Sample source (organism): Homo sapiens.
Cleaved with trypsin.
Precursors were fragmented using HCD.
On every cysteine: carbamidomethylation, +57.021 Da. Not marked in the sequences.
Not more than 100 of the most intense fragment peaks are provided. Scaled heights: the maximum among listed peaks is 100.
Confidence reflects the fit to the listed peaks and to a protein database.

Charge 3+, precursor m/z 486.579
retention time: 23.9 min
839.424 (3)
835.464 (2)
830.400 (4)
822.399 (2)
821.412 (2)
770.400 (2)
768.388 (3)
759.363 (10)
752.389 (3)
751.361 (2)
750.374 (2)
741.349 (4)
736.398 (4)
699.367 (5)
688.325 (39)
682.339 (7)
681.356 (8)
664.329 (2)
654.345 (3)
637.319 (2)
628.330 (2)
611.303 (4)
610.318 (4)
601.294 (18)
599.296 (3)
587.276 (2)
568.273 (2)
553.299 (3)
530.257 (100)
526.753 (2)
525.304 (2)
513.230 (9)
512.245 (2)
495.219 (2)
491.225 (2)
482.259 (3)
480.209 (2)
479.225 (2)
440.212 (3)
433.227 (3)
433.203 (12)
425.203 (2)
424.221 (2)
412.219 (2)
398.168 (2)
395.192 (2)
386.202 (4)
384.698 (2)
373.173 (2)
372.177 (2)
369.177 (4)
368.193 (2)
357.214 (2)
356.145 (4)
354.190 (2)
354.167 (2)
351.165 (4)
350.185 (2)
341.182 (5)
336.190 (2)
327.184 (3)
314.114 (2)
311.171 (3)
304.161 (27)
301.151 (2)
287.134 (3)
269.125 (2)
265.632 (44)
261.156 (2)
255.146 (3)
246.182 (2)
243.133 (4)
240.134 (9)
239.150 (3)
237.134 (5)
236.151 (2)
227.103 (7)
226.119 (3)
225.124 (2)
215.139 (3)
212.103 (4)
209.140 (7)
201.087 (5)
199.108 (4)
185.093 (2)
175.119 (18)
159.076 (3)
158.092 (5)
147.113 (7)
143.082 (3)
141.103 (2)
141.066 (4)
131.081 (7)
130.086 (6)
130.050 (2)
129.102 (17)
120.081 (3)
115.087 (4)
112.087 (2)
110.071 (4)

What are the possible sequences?
QKELEAASAPEER (confidence 0.99)

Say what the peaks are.
112.09 R-NH3 immonium; 115.09 AA-CO internal; 120.08 b2-H2O²⁺; 131.08 AS-CO internal; 141.07 AS-H2O internal; 143.08 AA internal; 158.09 y1-NH3; 159.08 AS internal; 175.12 y1; 185.09 b3-NH3²⁺; 199.11 PE-CO internal; 201.09 EA internal; 215.14 EL-CO internal; 225.12 EL-H2O internal; 227.10 PE internal; 239.15 b2-H2O; 240.13 b2-NH3; 243.13 EL internal; 265.63 y4²⁺; 287.13 y2-NH3; 301.15 y5²⁺; 304.16 y2; 341.18 b6-H2O²⁺; 350.19 b6²⁺; 354.17 ELE-H2O internal; 356.15 PEE internal; 368.19 b3-H2O; 369.18 b3-NH3; 372.18 ELE internal; 386.20 b3; 433.20 y3; 482.26 b4-NH3; 512.25 y4-H2O; 513.23 y4-NH3; 530.26 y4; 601.29 y5; 610.32 b5-H2O; 611.30 b5-NH3; 628.33 b5; 681.36 b6-H2O; 682.34 b6-NH3; 688.33 y6; 699.37 b6; 741.35 y7-H2O; 752.39 b7-H2O; 759.36 y7; 770.40 b7; 830.40 y8; 839.42 b8-H2O